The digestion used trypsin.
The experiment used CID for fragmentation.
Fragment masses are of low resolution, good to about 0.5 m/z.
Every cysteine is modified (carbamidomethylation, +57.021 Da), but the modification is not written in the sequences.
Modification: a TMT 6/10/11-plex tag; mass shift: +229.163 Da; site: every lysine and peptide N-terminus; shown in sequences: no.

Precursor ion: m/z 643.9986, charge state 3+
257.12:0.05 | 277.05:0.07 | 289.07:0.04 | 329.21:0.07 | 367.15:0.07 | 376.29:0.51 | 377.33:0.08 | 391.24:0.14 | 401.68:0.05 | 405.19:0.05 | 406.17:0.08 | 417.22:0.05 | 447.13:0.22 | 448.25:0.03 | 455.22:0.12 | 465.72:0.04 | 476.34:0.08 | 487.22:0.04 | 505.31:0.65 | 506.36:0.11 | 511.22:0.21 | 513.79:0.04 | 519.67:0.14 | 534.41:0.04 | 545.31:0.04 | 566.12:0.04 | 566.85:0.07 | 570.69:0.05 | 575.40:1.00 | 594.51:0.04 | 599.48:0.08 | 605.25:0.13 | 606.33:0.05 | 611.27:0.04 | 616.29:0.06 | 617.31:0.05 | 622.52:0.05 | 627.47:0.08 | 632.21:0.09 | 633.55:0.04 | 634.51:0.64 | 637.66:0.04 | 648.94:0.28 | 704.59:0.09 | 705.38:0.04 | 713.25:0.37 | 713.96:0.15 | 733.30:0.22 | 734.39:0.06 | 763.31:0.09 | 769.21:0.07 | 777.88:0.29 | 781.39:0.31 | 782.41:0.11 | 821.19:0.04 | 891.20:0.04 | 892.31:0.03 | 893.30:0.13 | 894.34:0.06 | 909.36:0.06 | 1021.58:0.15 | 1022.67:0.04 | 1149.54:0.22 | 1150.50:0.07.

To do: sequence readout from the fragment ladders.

The precursor ion (m/z 643.9986, charge 3+) has a neutral mass of 1928.974 Da.

Reading from the C-terminal end, the y series starts at water plus a proton (19.018):
y1 376.29: +357.27 = K(+229.16)
y2 505.31: +129.02 = E
y3 634.51: +129.20 = E
y4 781.39: +146.88 = F
y5 909.36: +127.97 = Q
What remains between the final y ion and the whole peptide (MH+)? 1020.62 = residues not identified by this step

Starting from a proton (1.007), the b series reads from the N-terminus:
b1 329.21: +328.20 = V with the terminal +229.16
b2 476.34: +147.13 = F
b3 605.25: +128.91 = E
b4 733.30: +128.05 = Q
b5 893.30: +160.00 = C(+57.02)
b6 1021.58: +128.28 = Q
b7 1149.54: +127.96 = Q

It matches VFEQCQQFEEK, which is 1928.971 Da by calculation.

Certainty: 0.99
Annotated peaks:
- b1+, 329.21
- y1+, 376.29
- y1+ 13C, 377.33
- y4++, 391.24
- b5++, 447.13
- y5++, 455.22
- b2+, 476.34
- y2-H2O+, 487.22
- y2+, 505.31
- y2+ 13C, 506.36
- b6++, 511.22
- y6++, 519.67
- b7++, 575.40
- y7++, 599.48
- b3+, 605.25
- b3+ 13C, 606.33
- y3-H2O+, 616.29
- y3+, 634.51
- b8++, 648.94
- b9-H2O++, 704.59
- b9++, 713.25
- b4+, 733.30
- b4+ 13C, 734.39
- y4-H2O+, 763.31
- b10++, 777.88
- y4+, 781.39
- y4+ 13C, 782.41
- b5+, 893.30
- b5+ 13C, 894.34
- y5+, 909.36
- b6+, 1021.58
- b6+ 13C, 1022.67
- b7+, 1149.54
- b7+ 13C, 1150.50